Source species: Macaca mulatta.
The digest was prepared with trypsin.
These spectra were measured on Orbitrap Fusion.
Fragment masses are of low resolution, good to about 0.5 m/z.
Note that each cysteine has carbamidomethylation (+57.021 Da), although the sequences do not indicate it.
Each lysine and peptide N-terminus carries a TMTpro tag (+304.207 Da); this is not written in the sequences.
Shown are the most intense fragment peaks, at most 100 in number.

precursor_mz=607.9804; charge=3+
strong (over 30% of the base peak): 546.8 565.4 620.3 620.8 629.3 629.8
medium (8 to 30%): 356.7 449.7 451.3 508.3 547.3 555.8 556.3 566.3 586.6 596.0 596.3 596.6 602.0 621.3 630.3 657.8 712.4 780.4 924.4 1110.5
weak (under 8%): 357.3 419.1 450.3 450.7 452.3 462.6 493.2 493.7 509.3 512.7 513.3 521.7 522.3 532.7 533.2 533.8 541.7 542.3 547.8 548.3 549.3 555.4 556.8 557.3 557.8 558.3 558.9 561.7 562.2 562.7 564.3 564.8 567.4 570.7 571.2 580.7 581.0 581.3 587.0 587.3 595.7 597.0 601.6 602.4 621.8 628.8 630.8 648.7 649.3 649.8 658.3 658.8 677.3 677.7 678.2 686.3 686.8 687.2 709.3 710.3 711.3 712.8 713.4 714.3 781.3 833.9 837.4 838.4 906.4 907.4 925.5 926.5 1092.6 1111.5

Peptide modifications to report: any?
Affirmative: oxidation on M8.

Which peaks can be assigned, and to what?
451.3 y1 +K, 508.3 y2 +G, 565.4 y3 +G, 712.4 y4 +M[Oxidation], 356.7 y4^2, 449.7 y5^2 +W, 493.2 y6^2 +S, 521.7 y7^2 +G, 709.3 b3 +MLC, 780.4 b4 +A, 837.4 b5 +G, 924.4 b6 +S, 1110.5 b7 +W, 555.8 b7^2, 629.3 b8^2 +M[Oxidation], 657.8 b9^2 +G, 906.4 b6-H2O, 546.8 b7-H2O^2, 620.3 b8-H2O^2, 602.0 precursor-H2O^3, 452.3 y1 iso1, 509.3 y2 iso1, 566.3 y3 iso1, 710.3 b3 iso1, 781.3 b4 iso1, 838.4 b5 iso1, 907.4 b6-H2O iso1, 925.5 b6 iso1, 1111.5 b7 iso1

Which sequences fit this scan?
#1 MLCAGSWM[Oxidation]GGK: 99%